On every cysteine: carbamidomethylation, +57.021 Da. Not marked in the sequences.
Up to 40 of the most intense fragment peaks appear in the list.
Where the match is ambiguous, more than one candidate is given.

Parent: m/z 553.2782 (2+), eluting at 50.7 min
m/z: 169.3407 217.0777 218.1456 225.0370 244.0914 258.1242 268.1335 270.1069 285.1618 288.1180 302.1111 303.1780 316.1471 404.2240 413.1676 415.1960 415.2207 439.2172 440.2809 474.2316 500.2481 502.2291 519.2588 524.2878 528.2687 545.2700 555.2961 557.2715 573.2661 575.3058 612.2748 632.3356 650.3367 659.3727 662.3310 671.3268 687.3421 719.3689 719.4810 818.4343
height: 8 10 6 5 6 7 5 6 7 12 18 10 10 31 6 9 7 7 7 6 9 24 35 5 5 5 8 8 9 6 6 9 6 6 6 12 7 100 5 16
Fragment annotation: 218.1456 is y2+ | 404.2240 is y3+ | 519.2588 is y4+ | 632.3356 is y5+ | 719.3689 is y6+ | 818.4343 is y7+ | 217.0777 is b2+ | 288.1180 is b3+ | 502.2291 is y4-NH3+ | 270.1069 is b3-H2O+ | 258.1242 is internal WA | 302.1111 is internal DW | 316.1471 is internal SLD | 415.1960 is internal LDW
Sequence: TDAVSLDWAK (prob. 0.99)
Mods: none
Precursor error: -3.0 ppm
Cleavages seen: 7 of 9
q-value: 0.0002
Precursor neutral mass: 1104.542 Da

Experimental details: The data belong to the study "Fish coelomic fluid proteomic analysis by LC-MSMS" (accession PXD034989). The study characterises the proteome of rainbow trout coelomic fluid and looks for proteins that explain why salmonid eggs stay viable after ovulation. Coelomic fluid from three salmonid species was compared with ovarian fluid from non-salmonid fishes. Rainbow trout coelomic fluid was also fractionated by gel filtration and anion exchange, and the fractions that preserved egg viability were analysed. Enzyme: trypsin. Measurements were performed with timsTOF Pro as the instrument.